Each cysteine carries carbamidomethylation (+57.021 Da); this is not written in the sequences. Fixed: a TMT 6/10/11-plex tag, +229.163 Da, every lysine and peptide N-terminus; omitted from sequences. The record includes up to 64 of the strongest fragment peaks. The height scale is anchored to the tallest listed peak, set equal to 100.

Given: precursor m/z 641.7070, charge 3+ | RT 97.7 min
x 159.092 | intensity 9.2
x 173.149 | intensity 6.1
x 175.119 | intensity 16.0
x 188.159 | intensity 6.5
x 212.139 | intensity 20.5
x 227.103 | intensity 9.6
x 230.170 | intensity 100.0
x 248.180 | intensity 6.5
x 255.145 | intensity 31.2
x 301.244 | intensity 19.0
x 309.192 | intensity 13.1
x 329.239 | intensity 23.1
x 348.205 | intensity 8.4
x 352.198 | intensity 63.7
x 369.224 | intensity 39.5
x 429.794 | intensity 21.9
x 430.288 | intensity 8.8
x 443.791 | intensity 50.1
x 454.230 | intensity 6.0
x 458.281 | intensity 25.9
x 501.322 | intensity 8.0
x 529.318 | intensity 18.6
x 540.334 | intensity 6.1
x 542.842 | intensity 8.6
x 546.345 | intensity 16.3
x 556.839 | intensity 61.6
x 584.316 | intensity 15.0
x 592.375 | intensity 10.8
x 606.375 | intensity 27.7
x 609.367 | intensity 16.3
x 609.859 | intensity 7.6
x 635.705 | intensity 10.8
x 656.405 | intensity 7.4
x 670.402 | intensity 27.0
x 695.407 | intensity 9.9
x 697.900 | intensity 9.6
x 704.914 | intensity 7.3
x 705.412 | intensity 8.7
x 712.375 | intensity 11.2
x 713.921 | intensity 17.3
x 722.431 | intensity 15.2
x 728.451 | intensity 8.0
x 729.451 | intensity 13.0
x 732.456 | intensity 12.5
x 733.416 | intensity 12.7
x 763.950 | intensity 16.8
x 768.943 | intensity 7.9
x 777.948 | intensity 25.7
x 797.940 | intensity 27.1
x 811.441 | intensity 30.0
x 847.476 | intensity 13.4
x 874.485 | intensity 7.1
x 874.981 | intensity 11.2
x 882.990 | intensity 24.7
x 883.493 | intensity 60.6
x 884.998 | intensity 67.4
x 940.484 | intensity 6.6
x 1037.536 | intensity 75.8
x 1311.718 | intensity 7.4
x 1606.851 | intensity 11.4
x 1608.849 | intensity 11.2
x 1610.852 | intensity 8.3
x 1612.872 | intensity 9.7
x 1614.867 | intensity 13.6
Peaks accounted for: 175.119 [y1 +R]; 369.224 [y3 +PP]; 584.316 [y5 +SQ]; 712.375 [y6 +Q]; 811.441 [y7 +V]; 940.484 [y8 +E]; 1037.536 [y9 +P]; 697.900 [y10++ +K]; 733.416 [y11++ +A]; 797.940 [y12++ +E]; 329.239 [b1 +V]; 458.281 [b2 +E]; 529.318 [b3 +A]; 443.791 [b4++ +K]; 556.839 [b6++ +PE]; 606.375 [b7++ +V]; 670.402 [b8++ +Q]; 713.921 [b9++ +S]; 777.948 [b10++ +Q]; 255.145 [y2-NH3]; 352.198 [y3-NH3]; 704.914 [b9-H2O++]; 768.943 [b10-H2O++]; 301.244 [a1]; 430.288 [a2]; 501.322 [a3]; 635.705 [parent-H2O+++]; 227.103 [internal PE]; 454.230 [internal PEVQ]; 230.170 [whole tag]; 705.412 [b9-H2O++ M+1]
Proposed peptide: VEAKPEVQSQPPR
Certainty: 99%
Other contenders: none in contention
Mods: only the fixed ones; Elemental formula: C79[13C]8H145N21[15N]2O25; Calculated mass: 1922.0991 Da; Precursor error: +0.0 ppm; Explained intensity: 62%; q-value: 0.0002; From protein: Ras GTPase-activating protein-binding protein 2 (G3BP2, Q9UN86); Location: 278-290; Taxon: Homo sapiens; Residues whose order the peaks leave open: none

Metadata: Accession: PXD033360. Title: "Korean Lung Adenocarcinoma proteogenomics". Organism(s): Homo sapiens. Recorded for this sample: material: lung tissue; clinical group: never-smoker lung adenocarcinoma without EGFR or ALK alteration; extract: tryptic peptides, high-pH reversed-phase fraction, global proteome; fraction: 16. Protein digestion was performed with trypsin. For these measurements the instrument was Q Exactive and fragmentation was done by HCD.